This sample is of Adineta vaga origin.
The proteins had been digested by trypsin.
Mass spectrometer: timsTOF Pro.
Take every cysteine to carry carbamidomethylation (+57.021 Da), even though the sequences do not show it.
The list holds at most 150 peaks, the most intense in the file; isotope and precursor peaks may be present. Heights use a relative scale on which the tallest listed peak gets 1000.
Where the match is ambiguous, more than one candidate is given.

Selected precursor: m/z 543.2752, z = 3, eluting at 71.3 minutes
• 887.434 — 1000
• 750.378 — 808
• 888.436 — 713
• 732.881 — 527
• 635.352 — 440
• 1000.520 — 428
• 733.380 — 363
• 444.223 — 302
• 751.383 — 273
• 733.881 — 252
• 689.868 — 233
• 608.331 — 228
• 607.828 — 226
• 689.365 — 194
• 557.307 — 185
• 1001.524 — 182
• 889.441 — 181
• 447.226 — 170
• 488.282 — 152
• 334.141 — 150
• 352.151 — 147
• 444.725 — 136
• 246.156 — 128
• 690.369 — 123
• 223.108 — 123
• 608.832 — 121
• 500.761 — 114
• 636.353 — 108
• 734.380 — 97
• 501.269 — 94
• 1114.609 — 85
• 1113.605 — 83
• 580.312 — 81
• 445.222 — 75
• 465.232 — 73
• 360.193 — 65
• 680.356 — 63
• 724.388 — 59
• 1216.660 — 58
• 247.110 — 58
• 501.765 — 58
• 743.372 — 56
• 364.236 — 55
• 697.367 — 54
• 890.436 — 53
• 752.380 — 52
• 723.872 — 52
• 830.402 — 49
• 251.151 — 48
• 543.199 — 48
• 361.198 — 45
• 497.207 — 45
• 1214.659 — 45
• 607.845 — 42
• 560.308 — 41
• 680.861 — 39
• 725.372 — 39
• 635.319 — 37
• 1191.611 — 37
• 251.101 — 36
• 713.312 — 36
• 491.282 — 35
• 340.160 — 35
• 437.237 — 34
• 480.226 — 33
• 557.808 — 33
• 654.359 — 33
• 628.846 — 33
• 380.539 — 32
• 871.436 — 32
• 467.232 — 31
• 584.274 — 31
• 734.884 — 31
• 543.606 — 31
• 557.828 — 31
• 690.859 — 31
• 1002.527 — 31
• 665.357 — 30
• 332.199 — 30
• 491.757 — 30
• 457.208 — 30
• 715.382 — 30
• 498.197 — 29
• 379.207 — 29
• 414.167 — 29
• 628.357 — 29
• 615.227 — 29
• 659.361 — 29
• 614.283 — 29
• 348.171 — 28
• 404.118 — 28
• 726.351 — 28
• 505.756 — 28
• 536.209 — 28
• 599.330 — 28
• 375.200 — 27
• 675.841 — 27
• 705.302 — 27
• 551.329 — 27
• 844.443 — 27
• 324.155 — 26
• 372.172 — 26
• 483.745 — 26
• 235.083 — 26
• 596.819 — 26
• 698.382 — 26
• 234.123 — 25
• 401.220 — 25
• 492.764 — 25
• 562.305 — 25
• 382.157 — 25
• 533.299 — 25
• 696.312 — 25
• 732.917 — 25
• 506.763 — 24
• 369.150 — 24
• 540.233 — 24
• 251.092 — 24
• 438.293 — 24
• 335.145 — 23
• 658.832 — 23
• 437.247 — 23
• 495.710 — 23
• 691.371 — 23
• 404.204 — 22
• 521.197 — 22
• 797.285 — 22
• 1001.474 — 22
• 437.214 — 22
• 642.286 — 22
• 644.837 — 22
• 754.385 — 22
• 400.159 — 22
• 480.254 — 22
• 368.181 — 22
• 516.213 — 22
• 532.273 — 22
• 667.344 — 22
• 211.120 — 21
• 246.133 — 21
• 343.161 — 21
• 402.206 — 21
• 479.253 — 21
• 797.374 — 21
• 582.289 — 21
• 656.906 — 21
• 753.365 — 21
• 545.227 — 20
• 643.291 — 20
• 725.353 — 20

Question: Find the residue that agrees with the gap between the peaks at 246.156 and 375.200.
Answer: Gap 129.044: glutamate (E), residue mass 129.043.

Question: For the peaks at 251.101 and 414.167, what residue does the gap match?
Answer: A difference of 163.066 is observed; it matches tyrosine (Y), residue mass 163.063.

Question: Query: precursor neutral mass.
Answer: Take the m/z, subtract 1.00728, multiply what remains by 3, and you get 1626.804 Da.

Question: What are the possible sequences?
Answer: YSYTLIHDFLEAR
Chance of being right: 0.99

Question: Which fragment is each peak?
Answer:
223.108: a2
246.156: y2
251.101: b2
251.151: IH internal
334.141: SYT-H2O internal
335.145: SYT-H2O internal isotope
352.151: SYT internal
364.236: LIH internal
375.200: y3
400.159: HDF internal
414.167: b3
444.223: y7++
444.725: y7++ isotope
465.232: SYTL internal
488.282: y4
491.757: y8-H2O++
497.207: b4-H2O
500.761: y8++
557.307: y9++
557.808: y9++ isotope
607.828: y10++
608.331: y10++ isotope
608.832: y10++ 2nd isotope
635.352: y5
636.353: y5 isotope
680.356: y11-H2O++
680.861: y11-H2O++ isotope
689.365: y11++
689.868: y11++ isotope
690.369: y11++ 2nd isotope
723.872: y12-H2O++
732.881: y12++
733.380: y12++ isotope
733.881: y12++ 2nd isotope
734.380: y12++ 3rd isotope
750.378: y6
751.383: y6 isotope
752.380: y6 2nd isotope
887.434: y7
888.436: y7 isotope
889.441: y7 2nd isotope
890.436: y7 3rd isotope
1000.520: y8
1001.524: y8 isotope
1002.527: y8 2nd isotope
1113.605: y9
1114.609: y9 isotope
1214.659: y10